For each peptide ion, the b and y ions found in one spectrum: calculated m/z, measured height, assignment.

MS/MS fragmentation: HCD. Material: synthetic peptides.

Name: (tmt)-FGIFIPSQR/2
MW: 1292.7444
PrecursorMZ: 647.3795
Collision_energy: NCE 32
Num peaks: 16
175.119 43 y1
303.178 3 y2
377.239 32 b1
390.210 2 y3
434.260 19 b2
487.262 40 y4
547.344 39 b3
600.346 12 y5
694.413 94 b4
747.415 35 y6
807.497 100 b5
860.499 10 y7
904.549 1 b6
917.520 52 y8
991.581 8 b7
1119.640 11 b8

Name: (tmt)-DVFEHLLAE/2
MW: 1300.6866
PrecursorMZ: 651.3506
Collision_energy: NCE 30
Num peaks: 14
148.060 1 y1
219.098 3 y2
332.182 2 y3
429.221 100 b5++
429.721 38 y7++
445.266 1 y4
485.763 67 b6++
542.305 32 b7++
577.824 16 b8++
591.334 2 b3
720.377 12 b4
857.435 6 b5
858.436 2 y7
970.520 2 b6

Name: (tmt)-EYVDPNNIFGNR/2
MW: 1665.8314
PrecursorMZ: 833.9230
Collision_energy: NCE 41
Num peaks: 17
175.119 19 y1
289.162 2 y2
346.183 6 y3
359.213 45 b1
493.252 7 y4
522.276 31 b2
606.336 4 y5
621.345 14 b3
720.379 4 y6
736.371 67 b4
834.422 5 y7
931.474 100 y8
947.467 7 b6
1046.501 2 y9
1061.510 7 b7
1145.570 1 y10
1308.633 2 y11

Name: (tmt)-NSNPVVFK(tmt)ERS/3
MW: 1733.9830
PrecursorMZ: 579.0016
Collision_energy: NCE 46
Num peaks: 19
262.151 9 y2
344.213 18 b1
391.194 3 y3
431.245 29 b2
545.288 100 b3
595.858 4 y8++
642.341 6 b4
652.880 1 y9++
696.396 3 y10++
737.427 2 b9++
741.409 13 b5
748.451 6 y4
840.478 6 b6
895.520 8 y5
987.546 2 b7
994.588 9 y6
1093.657 3 y7
1190.709 9 y8
1304.752 1 y9

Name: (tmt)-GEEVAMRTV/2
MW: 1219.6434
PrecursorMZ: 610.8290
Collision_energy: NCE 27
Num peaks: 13
219.134 23 y2
287.192 7 b1
375.235 5 y3
416.234 25 b2
501.766 100 b7++
545.277 39 b3
552.289 57 b8++
577.313 17 y5
644.345 26 b4
676.381 24 y6
715.382 36 b5
805.424 13 y7
846.423 16 b6

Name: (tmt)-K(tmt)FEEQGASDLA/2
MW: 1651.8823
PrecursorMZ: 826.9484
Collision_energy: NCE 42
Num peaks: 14
203.139 15 y2
560.824 81 b5++
587.428 42 b1
589.335 100 b6++
624.853 24 b7++
668.369 10 b8++
725.883 41 b9++
734.497 11 b2
863.539 19 b3
992.582 20 b4
1120.640 6 b5
1177.662 8 b6
1248.699 2 b7
1450.758 1 b9

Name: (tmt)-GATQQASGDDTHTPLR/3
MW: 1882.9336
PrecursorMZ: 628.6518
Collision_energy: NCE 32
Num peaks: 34
175.119 20 y1
287.192 2 b1
288.203 2 y2
312.185 17 y5++
362.709 18 y6++
385.256 65 y3
420.222 13 y7++
459.276 51 b3
477.736 8 y8++
486.303 49 y4
506.246 17 y9++
549.762 33 y10++
585.281 15 y11++
587.335 100 b4
649.310 3 y12++
699.826 19 b12++
715.394 49 b5
724.410 25 y6
750.350 21 b13++
786.431 29 b6
798.876 1 b14++
799.382 2 y15++
839.437 21 y7
855.418 7 b15++
873.463 11 b7
930.484 4 b8
954.464 17 y8
1011.485 52 y9
1045.511 9 b9
1098.517 87 y10
1160.538 14 b10
1169.555 36 y11
1261.586 13 b11
1297.613 5 y12

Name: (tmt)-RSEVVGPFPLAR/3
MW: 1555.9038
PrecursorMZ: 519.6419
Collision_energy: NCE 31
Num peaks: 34
175.119 49 y1
193.639 5 b1++
228.650 13 y4++
237.155 7 b2++
246.156 6 y2
301.677 77 b3++
302.184 16 y5++
350.711 29 y6++
351.211 41 b4++
359.240 4 y3
379.221 14 y7++
400.745 48 b5++
428.756 5 y8++
429.256 56 b6++
456.293 96 y4
477.782 25 b7++
478.290 12 y9++
551.316 100 b8++
586.327 5 y11++
599.843 15 b9++
602.346 9 b3
603.361 26 y5
656.385 45 b10++
691.903 28 b11++
700.414 68 y6
701.414 52 b4
757.436 85 y7
800.483 19 b5
856.504 23 y8
857.504 34 b6
955.572 18 y9
1084.615 5 y10
1101.625 11 b8
1171.647 2 y11

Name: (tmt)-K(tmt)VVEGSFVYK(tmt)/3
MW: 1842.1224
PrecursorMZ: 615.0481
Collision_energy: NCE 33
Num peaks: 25
270.173 2 y2++
294.218 18 b1++
319.707 2 y3++
343.752 35 b2++
376.276 44 y1
393.286 54 b3++
457.807 62 b4++
486.318 24 b5++
529.834 65 b6++
539.339 100 y2
587.428 7 b1
603.368 88 b7++
638.407 43 y3
652.903 54 b8++
734.434 7 b9++
785.476 11 y4
872.508 7 y5
914.608 2 b4
929.529 17 y6
1058.572 11 y7
1157.640 5 y8
1205.729 4 b7
1256.709 2 y9
1304.798 4 b8
1467.861 2 b9

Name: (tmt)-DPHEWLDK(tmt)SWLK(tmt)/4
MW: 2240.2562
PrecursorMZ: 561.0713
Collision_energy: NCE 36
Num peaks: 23
290.158 16 b3++
345.197 100 b1
354.679 16 b4++
376.276 11 y1
442.250 8 b2
447.719 4 b5++
489.360 13 y2
493.938 1 b8+++
504.261 2 b6++
522.949 1 b9+++
560.368 20 y5++
561.775 1 b7++
579.309 8 b3
600.678 10 y10+++
617.882 21 y6++
633.029 12 y11+++
674.424 24 y7++
675.439 9 y3
708.351 6 b4
762.471 6 y4
767.463 29 y8++
831.985 24 y9++
900.514 2 y10++

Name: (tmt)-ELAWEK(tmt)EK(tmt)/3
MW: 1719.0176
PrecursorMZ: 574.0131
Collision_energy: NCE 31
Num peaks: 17
359.213 58 b1
376.276 44 y1
431.792 87 y3++
472.297 34 b2
496.313 27 y4++
505.318 21 y2
543.334 39 b3
589.353 51 y5++
608.361 22 b6++
624.871 66 y6++
672.882 43 b7++
681.413 100 y7++
729.413 16 b4
858.456 39 b5
862.576 6 y3
991.619 6 y4
1177.698 4 y5

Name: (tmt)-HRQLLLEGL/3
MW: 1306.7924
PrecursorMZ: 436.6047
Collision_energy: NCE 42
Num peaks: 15
132.102 87 y1
189.123 41 y2
262.169 30 b2++
326.198 59 b3++
367.229 9 b1
382.740 100 b4++
439.282 90 b5++
495.824 20 b6++
523.330 8 b2
560.345 9 b7++
588.856 4 b8++
651.389 6 b3
764.473 13 b4
877.557 11 b5
990.641 1 b6

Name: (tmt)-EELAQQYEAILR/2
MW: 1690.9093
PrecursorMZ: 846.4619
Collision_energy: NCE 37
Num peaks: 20
175.119 95 y1
288.203 16 y2
359.213 60 b1
401.287 9 y3
472.324 65 y4
488.255 100 b2
601.339 77 b3
672.377 76 b4
764.430 19 y6
800.435 62 b5
892.489 19 y7
928.494 69 b6
1020.547 27 y8
1091.557 60 b7
1204.668 40 y10
1220.600 29 b8
1291.637 31 b9
1333.711 36 y11
1404.721 9 b10
1517.805 15 b11

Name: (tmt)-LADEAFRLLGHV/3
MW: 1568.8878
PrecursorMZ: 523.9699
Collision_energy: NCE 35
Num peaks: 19
118.086 3 y1
255.145 6 y2
312.167 4 y3
343.254 2 b1
414.291 2 b2
421.256 1 y7++
425.251 1 y4
456.774 3 y8++
516.787 10 b7++
521.296 5 y9++
529.318 16 b3
538.335 1 y5
573.329 7 b8++
629.871 13 b9++
658.382 100 b10++
726.912 13 b11++
729.398 4 b5
841.504 1 y7
876.466 1 b6